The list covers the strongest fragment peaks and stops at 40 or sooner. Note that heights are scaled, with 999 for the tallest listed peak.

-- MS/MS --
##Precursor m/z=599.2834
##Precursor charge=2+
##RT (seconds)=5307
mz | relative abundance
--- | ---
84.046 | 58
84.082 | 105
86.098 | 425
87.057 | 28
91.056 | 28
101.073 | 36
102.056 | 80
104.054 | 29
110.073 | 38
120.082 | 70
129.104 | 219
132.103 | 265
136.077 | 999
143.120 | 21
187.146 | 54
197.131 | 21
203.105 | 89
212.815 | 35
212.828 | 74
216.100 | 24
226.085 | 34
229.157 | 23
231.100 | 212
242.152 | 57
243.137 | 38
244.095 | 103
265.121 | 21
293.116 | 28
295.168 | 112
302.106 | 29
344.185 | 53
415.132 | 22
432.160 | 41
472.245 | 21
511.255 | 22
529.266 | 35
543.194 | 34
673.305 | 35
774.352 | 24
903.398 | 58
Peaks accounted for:
132.103 y1 +L
295.168 y2 +Y
231.100 b2 +TE
344.185 b3 +L
472.245 b4 +Q
529.266 b5 +G
774.352 b7 +MN
903.398 b8 +E
511.255 b5-H2O
203.105 a2
216.100 int. NE-CO
226.085 int. NE-H2O
242.152 int. LQ
243.137 int. EL
244.095 int. NE
265.121 int. EY-CO
293.116 int. EY
432.160 int. GMNE
84.046 immonium E-H2O
86.098 immonium L/I
87.057 immonium N
101.073 immonium Q
102.056 immonium E
104.054 immonium M
136.077 immonium Y
Candidate peptides:
* TELQGMNEYL: 99%
Formula: C51H80N12O19S
Monoisotopic mass: 1196.5383 Da
Error: +11.6 ppm
Explained intensity: 78%
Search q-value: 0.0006
Protein's organism: Homo sapiens

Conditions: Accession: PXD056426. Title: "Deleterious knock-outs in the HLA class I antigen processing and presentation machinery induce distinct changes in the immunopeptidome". The sample under study is from Homo sapiens. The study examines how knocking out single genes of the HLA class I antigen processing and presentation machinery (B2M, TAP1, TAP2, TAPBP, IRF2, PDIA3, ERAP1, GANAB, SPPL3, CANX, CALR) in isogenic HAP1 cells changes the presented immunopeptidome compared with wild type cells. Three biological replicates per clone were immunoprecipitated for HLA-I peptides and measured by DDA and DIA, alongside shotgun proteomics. Recorded for this sample: strain: HAP1; material: cultured cells; extract: HLA class I immunopeptides (W6/32 immunoprecipitation). Which protease was used? None; the peptides were measured undigested. Note that the data were acquired on Q Exactive HF with HCD fragmentation.